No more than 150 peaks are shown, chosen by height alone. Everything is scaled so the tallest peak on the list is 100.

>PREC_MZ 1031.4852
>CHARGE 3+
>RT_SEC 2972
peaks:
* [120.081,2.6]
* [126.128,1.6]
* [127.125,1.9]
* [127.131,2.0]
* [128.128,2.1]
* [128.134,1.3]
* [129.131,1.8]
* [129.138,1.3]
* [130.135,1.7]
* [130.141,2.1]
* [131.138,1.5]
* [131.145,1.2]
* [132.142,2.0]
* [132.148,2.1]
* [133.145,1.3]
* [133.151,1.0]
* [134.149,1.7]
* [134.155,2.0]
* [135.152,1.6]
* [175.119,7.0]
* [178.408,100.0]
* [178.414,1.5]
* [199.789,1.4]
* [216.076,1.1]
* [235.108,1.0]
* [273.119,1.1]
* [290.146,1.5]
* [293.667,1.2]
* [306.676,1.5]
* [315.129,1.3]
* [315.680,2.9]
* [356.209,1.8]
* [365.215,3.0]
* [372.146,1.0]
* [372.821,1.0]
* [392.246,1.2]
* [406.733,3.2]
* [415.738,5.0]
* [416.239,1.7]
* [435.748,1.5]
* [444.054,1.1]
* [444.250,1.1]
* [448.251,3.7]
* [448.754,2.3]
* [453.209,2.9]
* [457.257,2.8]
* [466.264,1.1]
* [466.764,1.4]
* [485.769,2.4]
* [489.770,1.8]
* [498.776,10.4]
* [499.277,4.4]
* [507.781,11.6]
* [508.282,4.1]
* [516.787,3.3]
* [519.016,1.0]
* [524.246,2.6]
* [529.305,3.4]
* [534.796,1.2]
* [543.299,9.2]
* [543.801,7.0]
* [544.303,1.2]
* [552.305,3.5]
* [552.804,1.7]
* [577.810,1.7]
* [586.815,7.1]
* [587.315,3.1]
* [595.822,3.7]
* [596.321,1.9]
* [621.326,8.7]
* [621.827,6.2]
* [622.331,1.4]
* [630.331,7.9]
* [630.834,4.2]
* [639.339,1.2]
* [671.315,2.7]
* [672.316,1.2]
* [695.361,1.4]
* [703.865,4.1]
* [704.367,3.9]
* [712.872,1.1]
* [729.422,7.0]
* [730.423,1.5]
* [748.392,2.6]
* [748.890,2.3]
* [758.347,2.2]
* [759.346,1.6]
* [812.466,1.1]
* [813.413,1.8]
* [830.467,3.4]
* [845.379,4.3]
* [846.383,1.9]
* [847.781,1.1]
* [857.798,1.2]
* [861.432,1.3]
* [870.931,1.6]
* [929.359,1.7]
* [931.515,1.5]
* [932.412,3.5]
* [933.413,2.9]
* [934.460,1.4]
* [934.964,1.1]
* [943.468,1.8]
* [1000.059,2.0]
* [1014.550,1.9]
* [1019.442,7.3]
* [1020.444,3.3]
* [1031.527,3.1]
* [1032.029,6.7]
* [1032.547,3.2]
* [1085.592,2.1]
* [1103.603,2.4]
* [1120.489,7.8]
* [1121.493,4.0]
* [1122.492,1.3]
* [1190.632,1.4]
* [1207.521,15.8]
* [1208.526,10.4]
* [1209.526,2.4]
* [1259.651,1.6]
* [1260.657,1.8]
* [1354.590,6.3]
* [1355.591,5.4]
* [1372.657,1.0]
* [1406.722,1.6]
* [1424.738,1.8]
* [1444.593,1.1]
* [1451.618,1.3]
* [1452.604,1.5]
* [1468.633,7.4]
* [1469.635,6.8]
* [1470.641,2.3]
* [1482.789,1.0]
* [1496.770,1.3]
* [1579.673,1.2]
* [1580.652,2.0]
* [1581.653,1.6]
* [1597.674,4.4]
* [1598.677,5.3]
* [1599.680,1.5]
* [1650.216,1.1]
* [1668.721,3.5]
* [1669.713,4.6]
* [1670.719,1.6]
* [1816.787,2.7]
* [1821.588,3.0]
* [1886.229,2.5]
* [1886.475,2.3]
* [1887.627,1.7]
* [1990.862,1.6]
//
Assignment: (tmtpro)-SHTVTTTASSFAENFSTSSSSFAYDR (prob. 0.99)
Mods: a TMTpro tag on the N-terminus
Monoisotopic mass: 3091.4331 Da
Precursor error: +0.2 ppm
Cleavages seen: 25 of 25
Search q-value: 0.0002
Protein's organism: Homo sapiens
Observed mass: 3091.434 Da
Residues the ladder does not order: none
Peak annotations: 120.081 (imm(F)) | 126.128 (reporter ion) | 127.125 (reporter ion) | 127.131 (reporter ion) | 128.128 (reporter ion) | 128.134 (reporter ion) | 129.131 (reporter ion) | 129.138 (reporter ion) | 130.135 (reporter ion) | 130.141 (reporter ion) | 131.138 (reporter ion) | 131.145 (reporter ion) | 132.142 (reporter ion) | 132.148 (reporter ion) | 133.145 (reporter ion) | 133.151 (reporter ion) | 134.149 (reporter ion) | 134.155 (reporter ion) | 135.152 (reporter ion) | 175.119 (y1) | 235.108 (internal-SF) | 273.119 (y2-NH3) | 290.146 (y2) | 306.676 (b3-H2O++) | 315.129 (internal-AEN) | 315.680 (b3++) | 356.209 (b4-H2O++) | 365.215 (b4++) | 392.246 (b1) | 406.733 (b5-H2O++) | 415.738 (b5++) | 416.239 (b5++ isotope) | 453.209 (y3) | 457.257 (b6-H2O++) | 466.264 (b6++) | 507.781 (b7-H2O++) | 508.282 (b7-H2O++ isotope) | 516.787 (b7++) | 524.246 (y4) | 529.305 (b2) | 543.299 (b8-H2O++) | 543.801 (b8-H2O++ isotope) | 544.303 (b8-H2O++ 2nd isotope) | 552.305 (b8++) | 552.804 (b8++ isotope) | 586.815 (b9-H2O++) | 587.315 (b9-H2O++ isotope) | 595.822 (b9++) | 596.321 (b9++ isotope) | 630.331 (b10-H2O++) | 630.834 (b10-H2O++ isotope) | 639.339 (b10++) | 671.315 (y5) | 672.316 (y5 isotope) | 703.865 (b11-H2O++) | 704.367 (b11-H2O++ isotope) | 712.872 (b11++) | 729.422 (b4) | 730.423 (b4 isotope) | 748.392 (b12++) | 748.890 (b12++ isotope) | 758.347 (y6) | 759.346 (y6 isotope) | 812.466 (b5-H2O) | 830.467 (b5) | 845.379 (y7) | 846.383 (y7 isotope) | 931.515 (b6) | 932.412 (y8) | 933.413 (y8 isotope) | 934.460 (b15-H2O++) | 934.964 (b15-H2O++ isotope) | 943.468 (b15++) | 1014.550 (b7-H2O) | 1019.442 (y9) | 1020.444 (y9 isotope) | 1085.592 (b8-H2O) | 1103.603 (b8) | 1120.489 (y10) | 1121.493 (y10 isotope) | 1122.492 (y10 2nd isotope) | 1190.632 (b9) | 1207.521 (y11) | 1208.526 (y11 isotope) | 1209.526 (y11 2nd isotope) | 1259.651 (b10-H2O) | 1260.657 (b10-H2O isotope) | 1354.590 (y12) | 1355.591 (y12 isotope) | 1406.722 (b11-H2O) | 1424.738 (b11) | 1451.618 (y13-NH3) | 1468.633 (y13) | 1469.635 (y13 isotope) | 1470.641 (y13 2nd isotope) | 1579.673 (y14-H2O) | 1580.652 (y14-NH3) | 1581.653 (y14-NH3 isotope) | 1597.674 (y14) | 1598.677 (y14 isotope) | 1599.680 (y14 2nd isotope) | 1668.721 (y15) | 1669.713 (y15 isotope) | 1670.719 (y15 2nd isotope)

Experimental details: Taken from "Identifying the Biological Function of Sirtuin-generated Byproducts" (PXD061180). The sample derives from Homo sapiens. Sample details: strain: HCT116; material: cell lysate; extract: soluble fraction after 48-58 °C heat gradient; multiplexed treatments: water control, O-acetyl-ADP-ribose, ADP-ribose, nicotinamide, NAD, AMP (1 mM each). Enzyme used for proteolysis: trypsin. Data were collected with HCD fragmentation on Orbitrap Fusion Lumos.